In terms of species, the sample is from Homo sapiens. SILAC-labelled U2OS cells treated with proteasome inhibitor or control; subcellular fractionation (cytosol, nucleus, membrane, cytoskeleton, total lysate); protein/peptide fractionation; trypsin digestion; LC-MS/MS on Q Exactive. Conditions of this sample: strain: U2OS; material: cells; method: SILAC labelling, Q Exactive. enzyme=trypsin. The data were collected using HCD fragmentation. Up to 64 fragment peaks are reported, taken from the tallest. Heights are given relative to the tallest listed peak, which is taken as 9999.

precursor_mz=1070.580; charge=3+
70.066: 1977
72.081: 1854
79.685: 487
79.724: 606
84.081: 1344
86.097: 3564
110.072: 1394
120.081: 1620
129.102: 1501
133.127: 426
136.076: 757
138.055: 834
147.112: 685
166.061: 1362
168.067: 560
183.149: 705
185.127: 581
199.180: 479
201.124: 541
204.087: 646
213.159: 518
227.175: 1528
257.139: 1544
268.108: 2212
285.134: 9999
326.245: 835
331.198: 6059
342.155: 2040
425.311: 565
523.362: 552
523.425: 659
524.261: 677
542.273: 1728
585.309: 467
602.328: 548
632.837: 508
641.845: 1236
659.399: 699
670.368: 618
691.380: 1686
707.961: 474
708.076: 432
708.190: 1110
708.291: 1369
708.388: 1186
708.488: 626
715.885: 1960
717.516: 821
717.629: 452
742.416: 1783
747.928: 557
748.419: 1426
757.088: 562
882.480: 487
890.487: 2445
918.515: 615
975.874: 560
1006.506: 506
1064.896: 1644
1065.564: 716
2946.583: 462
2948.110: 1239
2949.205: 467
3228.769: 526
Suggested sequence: FHGTVKAENGKLVINGNPITIFQERDPSK (confidence 90%)
Modified residues: none
Formula: C143H229N41O43
Monoisotopic mass: 3208.6993 Da
Explained intensity: 63%
Source protein: Glyceraldehyde-3-phosphate dehydrogenase (GAPDH, P04406)
Species: Homo sapiens
Explained peaks: imm. P (70.066); imm. V (72.081); imm. K-NH3 (84.081); imm. L/I (86.097); imm. H (110.072); imm. F (120.081); y1-H2O (129.102); y1 (147.112); internal TV (201.124); internal LV (213.159); a2 (257.139); b2 (285.134); internal LVI (326.245); y3 (331.198); b3 (342.155); b5-H2O (524.261); b5 (542.273); b11^2+ (585.309); y5 (602.328); b12-H2O^2+ (632.837); b12^2+ (641.845); b6 (670.368); b13^2+ (691.380); y12^2+ (715.885); b14^2+ (747.928); b17^2+ (890.487); y8 (1006.506); p-NH3^3+ (1064.896)